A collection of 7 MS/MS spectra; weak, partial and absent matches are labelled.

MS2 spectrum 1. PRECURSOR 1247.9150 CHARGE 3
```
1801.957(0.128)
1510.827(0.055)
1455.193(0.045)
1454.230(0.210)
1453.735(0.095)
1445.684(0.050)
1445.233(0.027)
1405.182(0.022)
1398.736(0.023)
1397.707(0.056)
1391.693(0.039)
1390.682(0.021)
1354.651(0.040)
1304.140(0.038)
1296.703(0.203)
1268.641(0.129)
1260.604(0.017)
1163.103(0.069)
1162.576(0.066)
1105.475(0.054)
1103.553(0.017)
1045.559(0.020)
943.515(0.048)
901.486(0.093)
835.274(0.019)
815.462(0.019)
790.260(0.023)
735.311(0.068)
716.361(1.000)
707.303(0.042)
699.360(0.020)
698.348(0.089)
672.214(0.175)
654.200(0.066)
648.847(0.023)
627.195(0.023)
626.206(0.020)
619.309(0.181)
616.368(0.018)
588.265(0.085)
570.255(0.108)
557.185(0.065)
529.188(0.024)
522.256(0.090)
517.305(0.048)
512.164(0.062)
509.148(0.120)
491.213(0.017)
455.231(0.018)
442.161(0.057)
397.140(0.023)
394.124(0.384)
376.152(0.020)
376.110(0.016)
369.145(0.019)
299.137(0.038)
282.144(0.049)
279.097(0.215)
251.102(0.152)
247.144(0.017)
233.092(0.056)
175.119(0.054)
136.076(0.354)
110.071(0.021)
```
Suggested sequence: YDDYDYPTTAPDAQEGHPGHLTPQQQAQVTQLR with an M+1 precursor
Assignment confidence: 0.99
Other candidates: none
Molecular formula: C162H238N46O57 | Organism: Neurospora crassa
Peak identities:
```
1801.957(0.128) = y16
1510.827(0.055) = y13
1455.193(0.045) = ?
1454.230(0.210) = y27²⁺+i
1453.735(0.095) = y27²⁺
1445.684(0.050) = ?
1445.233(0.027) = y27-NH3²⁺
1405.182(0.022) = y26²⁺
1398.736(0.023) = ?
1397.707(0.056) = ?
1391.693(0.039) = ?
1390.682(0.021) = ?
1354.651(0.040) = ?
1304.140(0.038) = y24²⁺
1296.703(0.203) = y11
1268.641(0.129) = y23²⁺
1260.604(0.017) = ?
1163.103(0.069) = ?
1162.576(0.066) = y21²⁺
1105.475(0.054) = ?
1103.553(0.017) = ?
1045.559(0.020) = ?
943.515(0.048) = y8
901.486(0.093) = y16²⁺
835.274(0.019) = b6
815.462(0.019) = y7
790.260(0.023) = ?
735.311(0.068) = ?
716.361(1.000) = ?
707.303(0.042) = ?
699.360(0.020) = ?
698.348(0.089) = ?
672.214(0.175) = b5
654.200(0.066) = b5-H2O
648.847(0.023) = y11²⁺
627.195(0.023) = ?
626.206(0.020) = ?
619.309(0.181) = ?
616.368(0.018) = y5
588.265(0.085) = ?
570.255(0.108) = ?
557.185(0.065) = b4
529.188(0.024) = a4
522.256(0.090) = ?
517.305(0.048) = y4
512.164(0.062) = ?
509.148(0.120) = internal DDYD
491.213(0.017) = ?
455.231(0.018) = ?
442.161(0.057) = internal YDY
397.140(0.023) = ?
394.124(0.384) = b3
376.152(0.020) = ?
376.110(0.016) = b3-H2O
369.145(0.019) = ?
299.137(0.038) = ?
282.144(0.049) = ?
279.097(0.215) = b2
251.102(0.152) = a2
247.144(0.017) = ?
233.092(0.056) = ?
175.119(0.054) = y1
136.076(0.354) = immonium Y
110.071(0.021) = immonium H
```

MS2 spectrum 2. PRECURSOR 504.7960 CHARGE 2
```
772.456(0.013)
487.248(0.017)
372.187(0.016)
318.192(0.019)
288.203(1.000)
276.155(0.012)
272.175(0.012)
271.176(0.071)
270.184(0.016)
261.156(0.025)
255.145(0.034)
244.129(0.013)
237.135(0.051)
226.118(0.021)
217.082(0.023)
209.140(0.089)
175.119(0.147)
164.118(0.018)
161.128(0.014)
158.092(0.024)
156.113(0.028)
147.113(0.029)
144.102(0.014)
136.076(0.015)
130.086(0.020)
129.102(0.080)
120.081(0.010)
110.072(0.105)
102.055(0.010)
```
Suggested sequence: HVVGLIENK
Assignment confidence: 0.75
Other candidates: other (prob. 0.25)
Peak identities:
```
772.456(0.013) = y7
487.248(0.017) = ?
372.187(0.016) = y3-H2O
318.192(0.019) = b3-H2O
288.203(1.000) = ?
276.155(0.012) = ?
272.175(0.012) = ?
271.176(0.071) = ?
270.184(0.016) = ?
261.156(0.025) = y2
255.145(0.034) = ?
244.129(0.013) = y2-NH3
237.135(0.051) = b2
226.118(0.021) = ?
217.082(0.023) = ?
209.140(0.089) = a2
175.119(0.147) = ?
164.118(0.018) = ?
161.128(0.014) = ?
158.092(0.024) = ?
156.113(0.028) = ?
147.113(0.029) = y1
144.102(0.014) = ?
136.076(0.015) = ?
130.086(0.020) = y1-NH3
129.102(0.080) = y1-H2O
120.081(0.010) = ?
110.072(0.105) = immonium H
102.055(0.010) = immonium E
```

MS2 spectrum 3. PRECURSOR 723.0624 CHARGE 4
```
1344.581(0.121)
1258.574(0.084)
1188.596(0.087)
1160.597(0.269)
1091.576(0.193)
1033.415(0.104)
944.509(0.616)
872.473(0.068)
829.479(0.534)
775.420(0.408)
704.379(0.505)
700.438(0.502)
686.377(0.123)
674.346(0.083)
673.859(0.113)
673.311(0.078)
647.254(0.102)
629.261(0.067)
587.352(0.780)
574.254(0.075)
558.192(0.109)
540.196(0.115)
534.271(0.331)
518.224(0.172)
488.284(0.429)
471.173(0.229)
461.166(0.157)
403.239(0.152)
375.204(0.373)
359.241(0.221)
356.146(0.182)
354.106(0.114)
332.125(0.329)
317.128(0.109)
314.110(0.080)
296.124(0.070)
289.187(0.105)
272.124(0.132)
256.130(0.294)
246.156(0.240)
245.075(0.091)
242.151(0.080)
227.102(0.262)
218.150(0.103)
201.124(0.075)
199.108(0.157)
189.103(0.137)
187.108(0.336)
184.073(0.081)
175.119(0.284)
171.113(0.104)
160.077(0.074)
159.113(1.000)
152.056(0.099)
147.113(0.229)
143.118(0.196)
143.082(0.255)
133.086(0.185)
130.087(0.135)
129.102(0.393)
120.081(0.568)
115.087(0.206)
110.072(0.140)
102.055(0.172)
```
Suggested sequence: AAEMKDEEEIS(ph)EPEEDSIAGIMNAAK with an M+2 precursor
Assignment confidence: 0.75
Other candidates: AAEMKDEEEISEPEEDS(ph)IAGIMNAAK with an M+2 precursor (prob. 0.15)
Positional isomers that this scan does not fully resolve.
Organism: Neurospora crassa
Peak identities for the leading candidate:
```
1344.581(0.121) = ?
1258.574(0.084) = ?
1188.596(0.087) = ?
1160.597(0.269) = ?
1091.576(0.193) = ?
1033.415(0.104) = b9
944.509(0.616) = ?
872.473(0.068) = ?
829.479(0.534) = ?
775.420(0.408) = y8
704.379(0.505) = y7
700.438(0.502) = ?
686.377(0.123) = ?
674.346(0.083) = ?
673.859(0.113) = ?
673.311(0.078) = ?
647.254(0.102) = ?
629.261(0.067) = b6-NH3
587.352(0.780) = ?
574.254(0.075) = ?
558.192(0.109) = ?
540.196(0.115) = ?
534.271(0.331) = y5
518.224(0.172) = ?
488.284(0.429) = ?
471.173(0.229) = ?
461.166(0.157) = ?
403.239(0.152) = ?
375.204(0.373) = ?
359.241(0.221) = ?
356.146(0.182) = ?
354.106(0.114) = ?
332.125(0.329) = ?
317.128(0.109) = ?
314.110(0.080) = ?
296.124(0.070) = ?
289.187(0.105) = y3
272.124(0.132) = b3
256.130(0.294) = ?
246.156(0.240) = ?
245.075(0.091) = ?
242.151(0.080) = ?
227.102(0.262) = ?
218.150(0.103) = y2
201.124(0.075) = y2-NH3
199.108(0.157) = ?
189.103(0.137) = ?
187.108(0.336) = ?
184.073(0.081) = ?
175.119(0.284) = ?
171.113(0.104) = ?
160.077(0.074) = ?
159.113(1.000) = ?
152.056(0.099) = ?
147.113(0.229) = y1
143.118(0.196) = ?
143.082(0.255) = b2
133.086(0.185) = ?
130.087(0.135) = y1-NH3
129.102(0.393) = y1-H2O
120.081(0.568) = ?
115.087(0.206) = a2
110.072(0.140) = ?
102.055(0.172) = immonium E
```

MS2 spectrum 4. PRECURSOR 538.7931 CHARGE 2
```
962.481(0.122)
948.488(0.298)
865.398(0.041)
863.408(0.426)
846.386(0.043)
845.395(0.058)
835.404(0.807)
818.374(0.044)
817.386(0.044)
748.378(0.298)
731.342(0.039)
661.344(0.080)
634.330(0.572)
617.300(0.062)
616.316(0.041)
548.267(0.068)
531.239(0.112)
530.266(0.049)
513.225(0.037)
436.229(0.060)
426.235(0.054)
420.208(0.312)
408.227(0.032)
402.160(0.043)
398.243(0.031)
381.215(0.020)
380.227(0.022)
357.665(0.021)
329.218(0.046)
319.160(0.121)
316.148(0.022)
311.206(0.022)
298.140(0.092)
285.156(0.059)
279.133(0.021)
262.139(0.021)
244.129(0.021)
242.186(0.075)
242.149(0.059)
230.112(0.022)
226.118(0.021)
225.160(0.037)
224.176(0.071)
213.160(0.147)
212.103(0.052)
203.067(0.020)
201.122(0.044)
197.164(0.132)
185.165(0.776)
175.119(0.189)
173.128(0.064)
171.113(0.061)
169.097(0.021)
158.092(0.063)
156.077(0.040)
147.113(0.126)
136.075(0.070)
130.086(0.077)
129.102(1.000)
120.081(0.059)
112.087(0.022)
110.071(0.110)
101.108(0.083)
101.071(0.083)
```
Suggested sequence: KLSNPTGGFR
Assignment confidence: 0.99
Other candidates: none
Molecular formula: C47H77N15O14 | Organism: Neurospora crassa
Peak identities:
```
962.481(0.122) = ?
948.488(0.298) = y9
865.398(0.041) = ?
863.408(0.426) = ?
846.386(0.043) = ?
845.395(0.058) = ?
835.404(0.807) = y8
818.374(0.044) = y8-NH3
817.386(0.044) = ?
748.378(0.298) = y7
731.342(0.039) = y7-NH3
661.344(0.080) = ?
634.330(0.572) = y6
617.300(0.062) = y6-NH3
616.316(0.041) = y6-H2O
548.267(0.068) = ?
531.239(0.112) = ?
530.266(0.049) = ?
513.225(0.037) = ?
436.229(0.060) = y4
426.235(0.054) = b4-NH3
420.208(0.312) = ?
408.227(0.032) = ?
402.160(0.043) = ?
398.243(0.031) = ?
381.215(0.020) = ?
380.227(0.022) = ?
357.665(0.021) = ?
329.218(0.046) = b3
319.160(0.121) = ?
316.148(0.022) = ?
311.206(0.022) = b3-H2O
298.140(0.092) = ?
285.156(0.059) = ?
279.133(0.021) = ?
262.139(0.021) = ?
244.129(0.021) = ?
242.186(0.075) = b2
242.149(0.059) = ?
230.112(0.022) = ?
226.118(0.021) = ?
225.160(0.037) = b2-NH3
224.176(0.071) = b2-H2O
213.160(0.147) = ?
212.103(0.052) = ?
203.067(0.020) = ?
201.122(0.044) = ?
197.164(0.132) = ?
185.165(0.776) = ?
175.119(0.189) = y1
173.128(0.064) = ?
171.113(0.061) = ?
169.097(0.021) = ?
158.092(0.063) = y1-NH3
156.077(0.040) = ?
147.113(0.126) = ?
136.075(0.070) = ?
130.086(0.077) = ?
129.102(1.000) = ?
120.081(0.059) = immonium F
112.087(0.022) = immonium R-NH3
110.071(0.110) = ?
101.108(0.083) = a1
101.071(0.083) = ?
```

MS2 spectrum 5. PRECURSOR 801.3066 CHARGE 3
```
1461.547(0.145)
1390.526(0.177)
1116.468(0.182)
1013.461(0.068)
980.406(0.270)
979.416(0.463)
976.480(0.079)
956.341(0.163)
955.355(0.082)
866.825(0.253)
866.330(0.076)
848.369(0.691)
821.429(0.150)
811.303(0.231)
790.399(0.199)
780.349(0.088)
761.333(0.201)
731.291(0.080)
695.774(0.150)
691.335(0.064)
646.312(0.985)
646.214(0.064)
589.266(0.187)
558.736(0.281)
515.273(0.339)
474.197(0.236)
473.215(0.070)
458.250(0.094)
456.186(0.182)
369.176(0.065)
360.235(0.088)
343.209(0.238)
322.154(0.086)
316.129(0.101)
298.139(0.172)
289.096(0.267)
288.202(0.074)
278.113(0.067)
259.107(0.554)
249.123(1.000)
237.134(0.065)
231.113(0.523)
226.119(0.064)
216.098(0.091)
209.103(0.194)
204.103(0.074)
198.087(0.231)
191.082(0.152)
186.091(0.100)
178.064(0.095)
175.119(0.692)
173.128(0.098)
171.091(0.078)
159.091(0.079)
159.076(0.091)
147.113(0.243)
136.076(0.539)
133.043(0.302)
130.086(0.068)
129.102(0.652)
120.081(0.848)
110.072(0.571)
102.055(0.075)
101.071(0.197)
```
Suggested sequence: EFGGTC(cam)QC(cam)AGGC(cam)HMSDMGPWR with an M+1 precursor
Assignment confidence: 0.99
Other candidates: none
Molecular formula: C96H141N31O32S5 | Organism: Neurospora crassa
Peak identities:
```
1461.547(0.145) = ?
1390.526(0.177) = y12
1116.468(0.182) = y9
1013.461(0.068) = ?
980.406(0.270) = ?
979.416(0.463) = y8
976.480(0.079) = ?
956.341(0.163) = ?
955.355(0.082) = y16²⁺
866.825(0.253) = y15-NH3²⁺
866.330(0.076) = y15-H2O²⁺
848.369(0.691) = y7
821.429(0.150) = ?
811.303(0.231) = y14²⁺
790.399(0.199) = ?
780.349(0.088) = ?
761.333(0.201) = y6
731.291(0.080) = y13²⁺
695.774(0.150) = y12²⁺
691.335(0.064) = ?
646.312(0.985) = y5
646.214(0.064) = ?
589.266(0.187) = ?
558.736(0.281) = y9²⁺
515.273(0.339) = y4
474.197(0.236) = b5-H2O
473.215(0.070) = ?
458.250(0.094) = y3
456.186(0.182) = ?
369.176(0.065) = ?
360.235(0.088) = ?
343.209(0.238) = ?
322.154(0.086) = ?
316.129(0.101) = b3-H2O
298.139(0.172) = ?
289.096(0.267) = internal C(cam)Q
288.202(0.074) = ?
278.113(0.067) = ?
259.107(0.554) = b2-H2O
249.123(1.000) = a2
237.134(0.065) = ?
231.113(0.523) = ?
226.119(0.064) = ?
216.098(0.091) = internal GGT
209.103(0.194) = ?
204.103(0.074) = ?
198.087(0.231) = internal GGT-H2O
191.082(0.152) = ?
186.091(0.100) = ?
178.064(0.095) = ?
175.119(0.692) = y1
173.128(0.098) = ?
171.091(0.078) = ?
159.091(0.079) = immonium W
159.076(0.091) = internal GT
147.113(0.243) = ?
136.076(0.539) = ?
133.043(0.302) = immonium C(cam)
130.086(0.068) = ?
129.102(0.652) = ?
120.081(0.848) = immonium F
110.072(0.571) = immonium H
102.055(0.075) = a1
101.071(0.197) = immonium Q
```

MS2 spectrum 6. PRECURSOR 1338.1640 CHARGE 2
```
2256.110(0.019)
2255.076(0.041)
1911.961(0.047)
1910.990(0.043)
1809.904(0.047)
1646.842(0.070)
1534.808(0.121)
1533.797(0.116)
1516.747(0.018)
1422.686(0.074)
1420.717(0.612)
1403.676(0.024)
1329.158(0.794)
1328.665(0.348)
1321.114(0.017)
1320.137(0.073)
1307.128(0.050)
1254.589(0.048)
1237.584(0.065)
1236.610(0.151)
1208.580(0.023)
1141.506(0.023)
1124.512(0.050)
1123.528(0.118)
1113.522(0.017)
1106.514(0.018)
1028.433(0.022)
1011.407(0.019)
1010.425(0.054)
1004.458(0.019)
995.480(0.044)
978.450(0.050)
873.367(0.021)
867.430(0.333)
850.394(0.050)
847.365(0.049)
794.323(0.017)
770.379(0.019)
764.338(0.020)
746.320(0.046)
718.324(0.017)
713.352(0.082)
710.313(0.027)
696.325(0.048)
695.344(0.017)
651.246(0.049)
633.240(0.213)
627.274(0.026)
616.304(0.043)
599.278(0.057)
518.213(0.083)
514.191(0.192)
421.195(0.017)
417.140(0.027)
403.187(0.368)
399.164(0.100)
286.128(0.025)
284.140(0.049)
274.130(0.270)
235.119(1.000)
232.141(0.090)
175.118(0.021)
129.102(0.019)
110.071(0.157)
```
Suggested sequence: HPWDDITYLLPSLQQPGPPGTEGR with an M+1 precursor
Assignment confidence: 0.99
Other candidates: none
Molecular formula: C121H180N32O37 | Organism: Neurospora crassa
Peak identities:
```
2256.110(0.019) = ?
2255.076(0.041) = ?
1911.961(0.047) = ?
1910.990(0.043) = y18
1809.904(0.047) = ?
1646.842(0.070) = ?
1534.808(0.121) = y15+i
1533.797(0.116) = y15
1516.747(0.018) = y15-NH3
1422.686(0.074) = ?
1420.717(0.612) = y14
1403.676(0.024) = y14-NH3
1329.158(0.794) = p-NH3²⁺
1328.665(0.348) = p-H2O²⁺
1321.114(0.017) = ?
1320.137(0.073) = ?
1307.128(0.050) = ?
1254.589(0.048) = ?
1237.584(0.065) = ?
1236.610(0.151) = y12
1208.580(0.023) = ?
1141.506(0.023) = ?
1124.512(0.050) = ?
1123.528(0.118) = y11
1113.522(0.017) = ?
1106.514(0.018) = y11-NH3
1028.433(0.022) = b8
1011.407(0.019) = ?
1010.425(0.054) = b8-H2O
1004.458(0.019) = ?
995.480(0.044) = y10
978.450(0.050) = y10-NH3
873.367(0.021) = ?
867.430(0.333) = y9
850.394(0.050) = y9-NH3
847.365(0.049) = b7-H2O
794.323(0.017) = ?
770.379(0.019) = y8
764.338(0.020) = b6
746.320(0.046) = b6-H2O
718.324(0.017) = ?
713.352(0.082) = y7
710.313(0.027) = ?
696.325(0.048) = y7-NH3
695.344(0.017) = y7-H2O
651.246(0.049) = b5
633.240(0.213) = b5-H2O
627.274(0.026) = internal PWDDI
616.304(0.043) = y6
599.278(0.057) = y6-NH3
518.213(0.083) = b4-H2O
514.191(0.192) = internal PWDD
421.195(0.017) = b3
417.140(0.027) = internal WDD
403.187(0.368) = b3-H2O
399.164(0.100) = internal PWD
286.128(0.025) = ?
284.140(0.049) = internal PW
274.130(0.270) = ?
235.119(1.000) = b2
232.141(0.090) = y2
175.118(0.021) = y1
129.102(0.019) = ?
110.071(0.157) = immonium H
```

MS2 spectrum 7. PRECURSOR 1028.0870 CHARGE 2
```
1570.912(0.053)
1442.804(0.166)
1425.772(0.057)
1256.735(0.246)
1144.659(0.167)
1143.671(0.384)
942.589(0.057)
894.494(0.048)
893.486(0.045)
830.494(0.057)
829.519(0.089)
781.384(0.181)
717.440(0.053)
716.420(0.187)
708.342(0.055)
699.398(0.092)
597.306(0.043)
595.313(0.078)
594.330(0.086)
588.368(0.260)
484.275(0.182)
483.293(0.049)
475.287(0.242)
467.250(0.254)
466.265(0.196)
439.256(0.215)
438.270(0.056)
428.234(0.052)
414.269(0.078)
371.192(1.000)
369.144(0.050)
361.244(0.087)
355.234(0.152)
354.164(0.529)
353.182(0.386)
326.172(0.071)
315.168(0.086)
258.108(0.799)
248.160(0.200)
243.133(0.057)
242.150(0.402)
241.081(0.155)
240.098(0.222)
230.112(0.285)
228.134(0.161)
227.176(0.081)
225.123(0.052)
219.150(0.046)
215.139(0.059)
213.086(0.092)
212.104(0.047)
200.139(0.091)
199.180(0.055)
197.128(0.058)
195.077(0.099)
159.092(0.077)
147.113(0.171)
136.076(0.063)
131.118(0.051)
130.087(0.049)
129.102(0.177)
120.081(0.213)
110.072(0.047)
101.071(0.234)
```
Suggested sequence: QELLQWINSLLQLNLTK with an M+1 precursor
Assignment confidence: 0.99
Other candidates: none
Molecular formula: C94H156N24O27 | Organism: Neurospora crassa
Peak identities:
```
1570.912(0.053) = y13
1442.804(0.166) = ?
1425.772(0.057) = ?
1256.735(0.246) = ?
1144.659(0.167) = ?
1143.671(0.384) = y10
942.589(0.057) = y8
894.494(0.048) = b7-H2O+i
893.486(0.045) = b7-H2O
830.494(0.057) = ?
829.519(0.089) = y7
781.384(0.181) = b6-NH3
717.440(0.053) = ?
716.420(0.187) = y6
708.342(0.055) = ?
699.398(0.092) = y6-NH3
597.306(0.043) = ?
595.313(0.078) = b5-NH3
594.330(0.086) = b5-H2O
588.368(0.260) = y5
484.275(0.182) = b4
483.293(0.049) = ?
475.287(0.242) = y4
467.250(0.254) = b4-NH3
466.265(0.196) = b4-H2O
439.256(0.215) = ?
438.270(0.056) = ?
428.234(0.052) = ?
414.269(0.078) = ?
371.192(1.000) = b3
369.144(0.050) = ?
361.244(0.087) = y3
355.234(0.152) = internal LLQ
354.164(0.529) = b3-NH3
353.182(0.386) = b3-H2O
326.172(0.071) = ?
315.168(0.086) = internal INS
258.108(0.799) = b2
248.160(0.200) = y2
243.133(0.057) = internal EL
242.150(0.402) = internal LQ
241.081(0.155) = b2-NH3
240.098(0.222) = b2-H2O
230.112(0.285) = a2
228.134(0.161) = internal IN
227.176(0.081) = internal LL
225.123(0.052) = internal EL-H2O
219.150(0.046) = ?
215.139(0.059) = internal LT
213.086(0.092) = ?
212.104(0.047) = ?
200.139(0.091) = internal IN-CO
199.180(0.055) = internal LL-CO
197.128(0.058) = internal LT-H2O
195.077(0.099) = ?
159.092(0.077) = immonium W
147.113(0.171) = y1
136.076(0.063) = ?
131.118(0.051) = ?
130.087(0.049) = y1-NH3
129.102(0.177) = y1-H2O
120.081(0.213) = ?
110.072(0.047) = ?
101.071(0.234) = a1
```

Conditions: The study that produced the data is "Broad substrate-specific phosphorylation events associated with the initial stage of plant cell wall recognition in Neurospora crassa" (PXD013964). Sample source (organism): Neurospora crassa. The proteins had been digested by trypsin. Run on Q Exactive.